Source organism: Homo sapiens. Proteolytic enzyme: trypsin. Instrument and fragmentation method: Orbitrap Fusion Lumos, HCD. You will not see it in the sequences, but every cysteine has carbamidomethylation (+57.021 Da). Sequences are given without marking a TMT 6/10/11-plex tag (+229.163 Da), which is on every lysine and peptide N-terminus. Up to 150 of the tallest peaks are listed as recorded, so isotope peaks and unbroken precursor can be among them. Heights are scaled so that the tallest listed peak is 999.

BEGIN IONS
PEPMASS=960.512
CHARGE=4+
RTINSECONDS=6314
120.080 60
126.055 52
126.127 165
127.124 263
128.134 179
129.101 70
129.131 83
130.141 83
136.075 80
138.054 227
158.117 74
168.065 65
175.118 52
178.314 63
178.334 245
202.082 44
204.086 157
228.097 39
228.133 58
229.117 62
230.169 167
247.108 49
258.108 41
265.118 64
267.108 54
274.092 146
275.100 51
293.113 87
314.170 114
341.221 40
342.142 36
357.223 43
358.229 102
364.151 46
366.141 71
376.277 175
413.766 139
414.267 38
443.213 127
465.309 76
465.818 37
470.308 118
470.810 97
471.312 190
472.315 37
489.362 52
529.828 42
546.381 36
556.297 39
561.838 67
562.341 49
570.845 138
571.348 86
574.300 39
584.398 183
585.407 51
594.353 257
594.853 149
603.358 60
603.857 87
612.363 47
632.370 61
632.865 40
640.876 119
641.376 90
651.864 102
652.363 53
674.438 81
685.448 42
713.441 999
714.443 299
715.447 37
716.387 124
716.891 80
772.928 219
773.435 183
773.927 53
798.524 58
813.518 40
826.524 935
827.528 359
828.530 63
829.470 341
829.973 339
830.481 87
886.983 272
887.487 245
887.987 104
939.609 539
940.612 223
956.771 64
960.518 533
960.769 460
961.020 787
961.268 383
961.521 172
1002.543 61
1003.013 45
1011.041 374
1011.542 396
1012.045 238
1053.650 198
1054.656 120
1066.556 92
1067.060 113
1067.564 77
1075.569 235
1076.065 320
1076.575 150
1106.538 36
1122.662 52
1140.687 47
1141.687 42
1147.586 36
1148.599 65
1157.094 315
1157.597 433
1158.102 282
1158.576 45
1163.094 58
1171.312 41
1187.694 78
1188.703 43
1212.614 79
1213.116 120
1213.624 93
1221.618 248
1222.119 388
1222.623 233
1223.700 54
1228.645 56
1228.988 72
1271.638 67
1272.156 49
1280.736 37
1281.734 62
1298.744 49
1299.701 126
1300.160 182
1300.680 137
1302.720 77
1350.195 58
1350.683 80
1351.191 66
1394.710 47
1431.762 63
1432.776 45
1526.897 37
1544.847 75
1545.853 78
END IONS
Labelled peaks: imm F at 120.080; reporter at 126.127; reporter at 127.124; reporter at 128.134; reporter at 129.131; reporter at 130.141; imm Y at 136.075; internal NS at 202.082; internal LN at 228.133; internal VE at 229.117; intact tag at 230.169; internal EY-CO at 265.118; internal EY-H2O at 275.100; internal EY at 293.113; internal ILN at 341.221; b1+ at 358.229; internal TFD at 364.151; y1+ at 376.277; y6++ at 465.309; b2+ at 471.312; b2+ iso1 at 472.315; y2+ at 489.362; y7++ at 529.828; y3+ at 546.381; b3+ at 584.398; b3+ iso1 at 585.407; y8++ at 594.353; y8++ iso1 at 594.853; y9++ at 651.864; y9++ iso1 at 652.363; y4+ at 674.438; a4+ at 685.448; b4+ at 713.441; b4+ iso1 at 714.443; b4+ iso2 at 715.447; y10++ at 716.387; y10++ iso1 at 716.891; y11++ at 772.928; y11++ iso1 at 773.435; a5+ at 798.524; y5-NH3+ at 813.518; b5+ at 826.524; b5+ iso1 at 827.528; b5+ iso2 at 828.530; y12++ at 829.470; y12++ iso1 at 829.973; y12++ iso2 at 830.481; y13++ at 886.983; y13++ iso1 at 887.487; y13++ iso2 at 887.987; b6+ at 939.609; b6+ iso1 at 940.612; prec++++ at 960.518; prec++++ iso1 at 960.769; prec++++ iso2 at 961.020; prec++++ iso3 at 961.268; y15++ at 1011.041; y15++ iso1 at 1011.542; y15++ iso2 at 1012.045; b7+ at 1053.650; b7+ iso1 at 1054.656; y16-H2O++ at 1066.556; y16-H2O++ iso1 at 1067.060; y16-H2O++ iso2 at 1067.564; y16++ at 1075.569; y16++ iso1 at 1076.065; y16++ iso2 at 1076.575; b8-H2O+ at 1122.662; b8+ at 1140.687; b8+ iso1 at 1141.687; y17++ at 1157.094; y17++ iso1 at 1157.597; y17++ iso2 at 1158.102; y8+ at 1187.694; y8+ iso1 at 1188.703; y18-H2O++ at 1212.614; y18-H2O++ iso1 at 1213.116; y18-H2O++ iso2 at 1213.624; y18++ at 1221.618; y18++ iso1 at 1222.119; y18++ iso2 at 1222.623; b10-H2O+ at 1280.736; b10-NH3+ at 1281.734; b10+ at 1298.744; y9+ at 1302.720; y21++ at 1350.195; y10+ at 1431.762; y10+ iso1 at 1432.776; y11+ at 1544.847; y11+ iso1 at 1545.853
Assignment: QILEILNSTGVEYETFDILEDEEVRQGLK
Reliability: 99%
Modifications: only the fixed ones
Monoisotopic mass: 3838.0294 Da
Backbone bonds with an ion: 25 of 28
Taxon: Homo sapiens
Observed mass: 3838.019 Da
Order taken from the database: T9-G10, T15-F16, V24-R25